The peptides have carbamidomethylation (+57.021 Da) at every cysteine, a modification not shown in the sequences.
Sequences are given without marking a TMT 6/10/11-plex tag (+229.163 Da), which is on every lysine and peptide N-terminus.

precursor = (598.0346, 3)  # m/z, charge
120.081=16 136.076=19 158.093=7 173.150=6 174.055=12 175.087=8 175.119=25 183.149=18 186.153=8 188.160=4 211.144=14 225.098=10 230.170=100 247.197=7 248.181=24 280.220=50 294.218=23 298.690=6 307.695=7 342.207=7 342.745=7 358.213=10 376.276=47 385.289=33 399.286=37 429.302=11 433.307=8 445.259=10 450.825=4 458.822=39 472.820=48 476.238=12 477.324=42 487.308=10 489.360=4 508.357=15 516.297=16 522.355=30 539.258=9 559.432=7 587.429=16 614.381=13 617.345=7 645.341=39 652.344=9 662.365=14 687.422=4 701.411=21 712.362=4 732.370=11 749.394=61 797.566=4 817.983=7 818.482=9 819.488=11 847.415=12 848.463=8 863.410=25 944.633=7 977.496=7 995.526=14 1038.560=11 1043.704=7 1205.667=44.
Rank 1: KPIFVPLSNYR (0.99)
Modified residues: only the fixed ones
Formula: C80[13C]8H140N18[15N]2O19
Calculated mass: 1791.0813 Da
Precursor mass error: +0.4 ppm
Cleavages seen: 8 of 10
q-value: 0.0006
From protein: Napsin-A (NAPSA, O96009)
Residues: 64-74
Neutral mass: 1791.082 Da
Specificity: one end was not made by the enzyme
Fragment ions:
175.119: y1 +R
539.258: y4 +SNY
652.344: y5 +L
749.394: y6 +P
848.463: y7 +V
995.526: y8 +F
1205.667: y10 +PI
587.429: b1 +K
294.218: b1++
342.745: b2++ +P
797.566: b3 +I
399.286: b3++
944.633: b4 +F
472.820: b4++
1043.704: b5 +V
522.355: b5++
158.093: y1-NH3
732.370: y6-NH3
559.432: a1
358.213: int PIF
120.081: imm F
136.076: imm Y
230.170: tag ion

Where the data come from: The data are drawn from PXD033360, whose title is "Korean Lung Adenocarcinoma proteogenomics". The analysed material came from Homo sapiens. Sample details: material: lung tissue; clinical group: never-smoker lung adenocarcinoma without EGFR or ALK alteration; extract: tryptic peptides, high-pH reversed-phase fraction, global proteome; fraction: 10. The digest was prepared with trypsin. Fragment spectra were generated by HCD and measured on Q Exactive.